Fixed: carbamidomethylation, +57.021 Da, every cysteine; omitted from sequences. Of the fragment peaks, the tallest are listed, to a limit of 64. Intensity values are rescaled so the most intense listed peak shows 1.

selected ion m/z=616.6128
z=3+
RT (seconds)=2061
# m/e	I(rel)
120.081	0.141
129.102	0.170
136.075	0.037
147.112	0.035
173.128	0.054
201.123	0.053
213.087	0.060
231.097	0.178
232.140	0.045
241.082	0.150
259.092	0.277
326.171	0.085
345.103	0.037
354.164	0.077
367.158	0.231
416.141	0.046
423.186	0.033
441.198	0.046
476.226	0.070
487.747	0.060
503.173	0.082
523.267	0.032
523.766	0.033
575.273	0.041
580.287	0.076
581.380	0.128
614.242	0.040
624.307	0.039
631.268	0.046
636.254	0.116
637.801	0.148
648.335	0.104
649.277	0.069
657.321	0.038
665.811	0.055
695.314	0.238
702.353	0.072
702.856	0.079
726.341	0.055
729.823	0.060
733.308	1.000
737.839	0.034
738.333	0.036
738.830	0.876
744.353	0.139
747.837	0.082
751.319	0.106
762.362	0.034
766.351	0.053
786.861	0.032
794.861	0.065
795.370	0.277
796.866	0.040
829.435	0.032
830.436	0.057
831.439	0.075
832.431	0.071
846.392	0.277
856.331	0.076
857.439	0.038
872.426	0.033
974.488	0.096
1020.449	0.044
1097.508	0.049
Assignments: 232.140 = y2 +GR, 476.226 = y4 +FN(-17.03), 636.254 = y5 +C, 733.308 = y6 +P, 367.158 = y6++, 846.392 = y7 +L, 974.488 = y8 +K, 487.747 = y8++, 523.267 = y9++ +A, 580.287 = y10++ +N, 637.801 = y11++ +D, 695.314 = y12++ +D, 738.830 = y13++ +S, 795.370 = y14++ +I, 259.092 = b2 +EE, 729.823 = y13-H2O++, 786.861 = y14-NH3++, 241.082 = b2-H2O, 354.164 = b3-H2O, 441.198 = b4-H2O, 856.331 = b8-H2O, 1097.508 = b10-H2O, 231.097 = a2, 173.128 = IS-CO internal, 201.123 = IS internal, 345.103 = DDN internal, 416.141 = DDNA internal, 120.081 = Imm-F, 523.766 = y9++ isotope
Suggested sequence: EEISDDNAKLPCFN(-17.03)GR
Confidence: 75%
Measured neutral mass: 1846.817 Da

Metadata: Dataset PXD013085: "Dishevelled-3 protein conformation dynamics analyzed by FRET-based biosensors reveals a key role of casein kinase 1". The sample is from Homo sapiens. Recorded for this sample: strain: HEK293; material: immunoprecipitated FLAG-DVL3 gel band from cells; genotype: FLAG-DVL3 overexpression; extract: TiO2 phosphopeptide enrichment; method: nanoLC-MS/MS DDA HCD, 65 min gradient. The digestion used trypsin. The method of fragmentation was HCD.